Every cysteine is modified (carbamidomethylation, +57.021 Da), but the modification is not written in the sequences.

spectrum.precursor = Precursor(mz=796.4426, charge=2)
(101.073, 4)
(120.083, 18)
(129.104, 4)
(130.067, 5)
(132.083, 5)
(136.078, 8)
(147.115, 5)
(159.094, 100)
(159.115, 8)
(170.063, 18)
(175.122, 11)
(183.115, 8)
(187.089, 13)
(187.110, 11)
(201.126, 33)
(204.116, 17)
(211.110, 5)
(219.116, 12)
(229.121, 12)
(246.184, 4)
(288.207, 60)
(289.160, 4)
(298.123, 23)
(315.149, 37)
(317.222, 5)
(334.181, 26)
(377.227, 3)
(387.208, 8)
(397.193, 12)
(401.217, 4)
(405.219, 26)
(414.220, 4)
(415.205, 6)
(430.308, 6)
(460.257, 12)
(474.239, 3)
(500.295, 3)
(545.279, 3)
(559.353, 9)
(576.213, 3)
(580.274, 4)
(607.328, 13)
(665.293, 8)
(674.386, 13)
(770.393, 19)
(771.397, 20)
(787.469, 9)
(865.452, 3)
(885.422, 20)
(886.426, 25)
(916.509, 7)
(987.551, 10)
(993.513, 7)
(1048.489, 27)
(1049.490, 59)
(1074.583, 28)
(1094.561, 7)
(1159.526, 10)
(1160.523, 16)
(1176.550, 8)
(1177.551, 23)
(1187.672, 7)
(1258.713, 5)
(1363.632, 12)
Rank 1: SVFAISAEIN[+0.9840]ELAVK 99%
Modified residues: deamidation on N10
Elemental formula: C72H118N16O24
Monoisotopic mass: 1590.8505 Da
Mass error: +12.7 ppm
Backbone bonds with an ion: 13 of 14
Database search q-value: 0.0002
Neutral mass: 1590.871 Da
Peak annotations:
imm. F	120.083
y(1)-H2O	129.104
y(1)	147.115
a(2)	159.115
b(2)	187.110
y(2)	246.184
y(3)	317.222
b(3)	334.181
a(4)	377.227
b(4)-H2O	387.208
b(4)	405.219
y(4)	430.308
b(5)-H2O	500.295
y(5)	559.353
y(6)	674.386
y(7)	787.469
y(8)	916.509
y(9)	987.551
y(10)	1074.583
y(11)	1187.672
y(12)	1258.713

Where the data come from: Sample details: material: bacterial cells; medium: meat simulation medium; time: exponential growth phase. The protein sample was treated with trypsin for digestion. Instrument = Q Exactive HF-X; fragmentation = HCD.